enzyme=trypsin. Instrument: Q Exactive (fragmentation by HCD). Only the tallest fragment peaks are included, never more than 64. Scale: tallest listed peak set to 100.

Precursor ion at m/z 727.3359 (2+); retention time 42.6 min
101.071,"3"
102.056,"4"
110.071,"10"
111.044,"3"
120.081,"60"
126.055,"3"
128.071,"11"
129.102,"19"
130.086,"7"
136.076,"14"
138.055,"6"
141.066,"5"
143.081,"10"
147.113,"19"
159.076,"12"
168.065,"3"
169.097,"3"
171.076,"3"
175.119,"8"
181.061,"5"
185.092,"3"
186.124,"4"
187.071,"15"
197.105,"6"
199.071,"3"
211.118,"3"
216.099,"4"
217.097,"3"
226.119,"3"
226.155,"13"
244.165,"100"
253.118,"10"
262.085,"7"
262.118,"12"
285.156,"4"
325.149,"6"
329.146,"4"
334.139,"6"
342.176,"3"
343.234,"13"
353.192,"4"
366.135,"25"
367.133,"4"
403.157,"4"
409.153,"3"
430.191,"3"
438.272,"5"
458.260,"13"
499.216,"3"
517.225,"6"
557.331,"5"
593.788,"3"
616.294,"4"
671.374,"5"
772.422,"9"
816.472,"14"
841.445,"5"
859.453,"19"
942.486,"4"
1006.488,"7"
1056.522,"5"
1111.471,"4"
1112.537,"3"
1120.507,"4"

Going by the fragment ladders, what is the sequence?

The precursor m/z of 727.3359 at charge 2+ translates to a neutral mass of 1452.657 Da.

In the y series, reading runs from the C-terminus and begins at water plus a proton (19.018):
y1 147.113: +128.095 = K
y2 244.165: +97.052 = P
y3 343.234: +99.069 = V
y4 458.260: +115.026 = D
y5 557.331: +99.071 = V
y6 671.374: +114.043 = N
y7 772.422: +101.048 = T
y8 859.453: +87.031 = S
y9 1006.488: +147.035 = M(+15.99)
Delta (MH+ - last y): 447.18 = an open gap

b series | from N-terminus | start H+ (1.007):
b 187.071: +186.064 = possibly W, or A + D, or E + G (order not shown)
b 334.139: +147.068 = F

Joining the ladders at b 334.139 and y 1006.488: 114.04 = N

Reading, N- to C-terminus: [186.064 Da]FNM[+15.9949]STNVDVPK (unresolved stretches are given as masses).

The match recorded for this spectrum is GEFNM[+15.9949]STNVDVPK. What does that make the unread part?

GE weighs 186.064, for the gap of 186.064.
Whole peptide: calculated 1452.655 Da, measured 1452.657.

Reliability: 99%
Annotated peaks:
147.113 → y_1 +K
244.165 → y_2 +P
343.234 → y_3 +V
458.260 → y_4 +D
557.331 → y_5 +V
671.374 → y_6 +N
772.422 → y_7 +T
859.453 → y_8 +S
1006.488 → y_9 +M[+15.9949]
187.071 → b_2 +GE
334.139 → b_3 +F
129.102 → y_1-H2O
130.086 → y_1-NH3
226.155 → y_2-H2O
841.445 → y_8-H2O
942.486 → y_9-CH4SO
159.076 → a_2
216.099 → int TN
262.085 → int NM[+15.9949]
262.118 → int FN
329.146 → int NVD
409.153 → int FNM[+15.9949]
430.191 → int TNVD
102.056 → imm E
120.081 → imm F